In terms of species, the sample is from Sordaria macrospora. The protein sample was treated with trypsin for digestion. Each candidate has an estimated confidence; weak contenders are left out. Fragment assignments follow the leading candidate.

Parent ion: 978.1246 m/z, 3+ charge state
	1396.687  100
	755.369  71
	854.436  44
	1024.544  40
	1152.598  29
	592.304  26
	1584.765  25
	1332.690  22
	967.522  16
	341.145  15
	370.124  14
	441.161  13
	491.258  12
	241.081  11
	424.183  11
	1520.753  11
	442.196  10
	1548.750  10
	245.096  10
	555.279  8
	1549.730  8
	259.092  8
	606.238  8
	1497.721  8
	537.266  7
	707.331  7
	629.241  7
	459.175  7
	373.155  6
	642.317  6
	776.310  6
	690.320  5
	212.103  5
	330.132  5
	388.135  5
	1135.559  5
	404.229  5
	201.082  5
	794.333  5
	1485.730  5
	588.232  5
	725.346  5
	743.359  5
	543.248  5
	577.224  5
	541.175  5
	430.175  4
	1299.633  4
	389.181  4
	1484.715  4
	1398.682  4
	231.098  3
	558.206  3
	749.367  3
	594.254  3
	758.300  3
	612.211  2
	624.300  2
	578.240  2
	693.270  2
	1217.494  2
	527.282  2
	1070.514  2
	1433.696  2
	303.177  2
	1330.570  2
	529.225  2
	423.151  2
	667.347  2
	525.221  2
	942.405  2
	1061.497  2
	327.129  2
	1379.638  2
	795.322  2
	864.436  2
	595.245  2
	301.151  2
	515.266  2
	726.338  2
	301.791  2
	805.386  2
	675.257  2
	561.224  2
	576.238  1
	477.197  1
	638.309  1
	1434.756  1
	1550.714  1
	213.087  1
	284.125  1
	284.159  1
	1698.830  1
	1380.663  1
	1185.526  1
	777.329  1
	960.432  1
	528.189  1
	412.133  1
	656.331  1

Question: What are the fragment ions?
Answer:
  303.18 y2
  404.23 y3
  491.26 y4
  592.30 y5
  755.37 y6
  854.44 y7
  967.52 y8
  1024.54 y9
  1152.60 y10
  1299.63 y11
  1396.69 y12
  1497.72 y13
  749.37 y13++
  1584.77 y14
  259.09 b2
  388.14 b3
  459.18 b4
  606.24 b5
  693.27 b6
  1332.69 y12-CH4SO
  1061.50 y19-NH3++
  241.08 b2-H2O
  370.12 b3-H2O
  441.16 b4-H2O
  588.23 b5-H2O
  675.26 b6-H2O
  776.31 b7-H2O
  1217.49 b11-H2O
  1330.57 b12-H2O
  231.10 a2
  212.10 int(PN)
  245.10 int(PM[Oxidation])
  330.13 int(EEA)
  341.15 int(PNE)
  373.16 int(PM[Oxidation]Q)
  430.18 int(PM[Oxidation]QG)
  442.20 int(TPNE)
  477.20 int(EEAF)
  555.28 int(PNETI)

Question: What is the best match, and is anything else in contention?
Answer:
1) EEEAFSTPNETISTPM[Oxidation]QGLVYTSTQR, 0.99

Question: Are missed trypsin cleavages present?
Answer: Zero.